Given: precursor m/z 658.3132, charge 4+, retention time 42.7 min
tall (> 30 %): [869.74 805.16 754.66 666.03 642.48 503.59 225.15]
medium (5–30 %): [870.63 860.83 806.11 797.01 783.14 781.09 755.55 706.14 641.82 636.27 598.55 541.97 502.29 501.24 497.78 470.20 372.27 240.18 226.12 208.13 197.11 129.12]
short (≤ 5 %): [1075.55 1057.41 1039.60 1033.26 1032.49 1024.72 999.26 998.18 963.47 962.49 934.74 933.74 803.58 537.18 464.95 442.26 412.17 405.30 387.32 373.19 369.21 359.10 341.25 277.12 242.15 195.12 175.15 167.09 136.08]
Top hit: SHFEC(diox)EKETPQSLAFTRGEVFR (prob. 90%)
Molecular formula: C114H172N32O38S
Calculated monoisotopic mass: 2629.2231 Da
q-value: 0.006
Protein: Tight junction protein 2 (Tjp2, Q9Z0U1)
Location: 591-612
Observed mass: 2629.224 Da
Peak identities: 175.15 = y_1; 541.97 = y_9²⁺; 598.55 = y_10²⁺; 641.82 = y_11²⁺; 706.14 = y_12²⁺; 754.66 = y_13²⁺; 503.59 = y_13³⁺; 805.16 = y_14²⁺; 869.74 = y_15²⁺; 933.74 = y_16²⁺; 998.18 = y_17²⁺; 225.15 = b_2; 372.27 = b_3; 501.24 = b_4; 636.27 = b_5; 197.11 = a_2; 666.03 = y_17³⁺ or b_11-H2O²⁺; 860.83 = y_15-H2O²⁺ or y_15-NH3²⁺; 373.19 = b_3+i

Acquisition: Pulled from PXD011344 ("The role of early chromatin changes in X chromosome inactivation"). This sample is of Mus musculus origin. Recorded for this sample: strain: TX1072 female embryonic stem cell line or derived clone; material: embryonic stem cell nuclear extract; extract: anti-FLAG immunoprecipitation, on-bead digest. Digestion enzyme: trypsin. MS instrument: Orbitrap Fusion | fragmentation: HCD. The fragment scans are low resolution (about ±0.5 m/z).